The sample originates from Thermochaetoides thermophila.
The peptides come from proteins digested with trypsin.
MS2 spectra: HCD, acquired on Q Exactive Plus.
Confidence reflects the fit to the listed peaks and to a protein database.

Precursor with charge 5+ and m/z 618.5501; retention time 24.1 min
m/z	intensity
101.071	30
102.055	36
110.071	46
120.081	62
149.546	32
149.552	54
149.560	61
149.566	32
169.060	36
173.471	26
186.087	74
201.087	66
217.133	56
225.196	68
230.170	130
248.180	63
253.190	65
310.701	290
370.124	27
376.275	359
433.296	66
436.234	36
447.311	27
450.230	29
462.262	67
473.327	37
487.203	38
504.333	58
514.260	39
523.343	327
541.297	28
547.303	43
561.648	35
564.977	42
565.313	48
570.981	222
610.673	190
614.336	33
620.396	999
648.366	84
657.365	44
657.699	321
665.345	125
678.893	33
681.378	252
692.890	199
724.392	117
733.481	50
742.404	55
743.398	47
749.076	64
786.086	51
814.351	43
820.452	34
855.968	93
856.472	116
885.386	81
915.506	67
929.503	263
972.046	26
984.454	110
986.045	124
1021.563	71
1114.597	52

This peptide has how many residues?
Peptide length = 22 residues.

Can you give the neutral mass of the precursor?
3087.714 Da [(m/z − 1.00728) × 5].

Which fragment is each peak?
y3 (620.396), y1 (376.275), y2 (523.343), b14+++ (657.699), y3++ (310.701), b13++ (929.503), b15+++ (681.378), b12+++ (570.981), b8++ (692.890), tag ion (230.170), b4 (665.345), b14++ (986.045), b16+++ (724.392), b12++ M+1 (856.472), b12++ (855.968), int. GQ (186.087), b15++ (1021.563), b8+++ (462.262), int. AE (201.087), imm(F) (120.081), b17++ (1114.597), b18+++ (786.086), y4 (733.481), b17+++ (743.398), imm(H) (110.071), b11+++ (547.303), b7++ (514.260), imm(E) (102.055), b11++ (820.452), imm(Q) (101.071), b6++ (450.230)

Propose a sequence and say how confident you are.
(+229.16)-YGTNPHQK(+229.16)PASAFIAEGQLPFK(+229.16)
Reliability: 0.99
Lower-ranked matches: nothing close

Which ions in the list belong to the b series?
b4, b6, b7, b8, b11, b12, b13, b14, b15, b16, b17 and b18.

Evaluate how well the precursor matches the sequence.
From the calculated m/z, 618.5496, an error of +0.9 ppm follows.

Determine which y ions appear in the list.
y1, y2, y3 and y4.

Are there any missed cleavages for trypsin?
There are none.